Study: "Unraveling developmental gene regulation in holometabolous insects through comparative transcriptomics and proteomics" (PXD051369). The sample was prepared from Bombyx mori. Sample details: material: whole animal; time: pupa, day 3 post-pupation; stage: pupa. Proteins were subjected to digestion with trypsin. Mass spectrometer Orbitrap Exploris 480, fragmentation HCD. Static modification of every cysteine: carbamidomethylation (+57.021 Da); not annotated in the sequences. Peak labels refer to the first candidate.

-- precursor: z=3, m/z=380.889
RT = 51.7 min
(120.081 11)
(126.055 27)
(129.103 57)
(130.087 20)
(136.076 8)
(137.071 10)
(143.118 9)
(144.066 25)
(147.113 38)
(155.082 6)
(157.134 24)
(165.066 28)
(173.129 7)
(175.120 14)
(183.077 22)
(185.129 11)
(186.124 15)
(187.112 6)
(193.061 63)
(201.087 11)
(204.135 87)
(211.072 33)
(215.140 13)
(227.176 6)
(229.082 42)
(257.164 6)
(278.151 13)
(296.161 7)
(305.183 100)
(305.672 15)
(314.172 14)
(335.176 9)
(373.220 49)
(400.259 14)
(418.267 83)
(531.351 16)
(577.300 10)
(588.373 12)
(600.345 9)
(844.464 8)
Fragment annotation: 175.12 = y1 | 373.22 = y3 | 187.11 = y3^2+ | 600.35 = y5 | 844.46 = y7 | 120.08 = imm. F
Peptide matches:
  PAKPFNLPTR: low